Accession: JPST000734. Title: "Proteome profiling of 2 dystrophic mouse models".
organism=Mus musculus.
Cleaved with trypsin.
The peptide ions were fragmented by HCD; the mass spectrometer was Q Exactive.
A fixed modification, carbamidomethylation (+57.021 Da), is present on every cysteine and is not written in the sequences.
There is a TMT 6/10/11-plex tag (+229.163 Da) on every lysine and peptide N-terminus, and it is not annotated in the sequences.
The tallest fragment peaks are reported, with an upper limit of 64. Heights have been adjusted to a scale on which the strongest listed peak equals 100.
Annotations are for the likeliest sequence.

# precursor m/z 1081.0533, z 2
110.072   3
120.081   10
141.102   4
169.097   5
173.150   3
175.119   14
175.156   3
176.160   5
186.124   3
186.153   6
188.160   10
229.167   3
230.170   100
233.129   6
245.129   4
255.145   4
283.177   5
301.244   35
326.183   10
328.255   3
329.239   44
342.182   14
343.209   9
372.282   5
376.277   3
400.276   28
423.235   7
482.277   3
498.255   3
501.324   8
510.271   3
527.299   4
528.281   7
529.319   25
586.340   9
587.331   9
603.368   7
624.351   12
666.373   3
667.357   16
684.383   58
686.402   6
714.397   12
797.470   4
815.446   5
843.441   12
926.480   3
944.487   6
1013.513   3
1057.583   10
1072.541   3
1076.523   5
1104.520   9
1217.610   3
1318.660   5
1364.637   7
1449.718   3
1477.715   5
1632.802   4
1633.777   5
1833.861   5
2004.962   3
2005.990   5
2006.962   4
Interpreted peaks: 175.119 is y1, 343.209 is y3, 587.331 is y5, 684.383 is y6, 797.470 is y7, 1057.583 is y9, 1217.610 is y10, 1318.660 is y11, 329.239 is b1, 400.276 is b2, 529.319 is b3, 586.340 is b4, 714.397 is b5, 843.441 is b6, 944.487 is b7, 1104.520 is b8, 1364.637 is b10, 1477.715 is b11, 326.183 is y3-NH3, 667.357 is y6-NH3, 926.480 is b7-H2O, 301.244 is a1, 372.282 is a2, 501.324 is a3, 686.402 is a5, 815.446 is a6, 1076.523 is a8, 1449.718 is a11, 1072.541 is precursor-NH3++, 141.102 is PA-CO internal, 169.097 is PA internal, 245.129 is PF internal, 342.182 is PPF internal, 510.271 is PPFPA internal, 120.081 is Imm-F, 230.170 is whole tag
Best hit: VAEGQETCPYLPPFPAR (0.99)
Mods: only the fixed ones | Elemental formula: C95[13C]4H150N23[15N]O28S | Theoretical neutral mass: 2160.0877 Da | Precursor mass error: +2.0 ppm | Matched intensity: 79% | Species: Mus musculus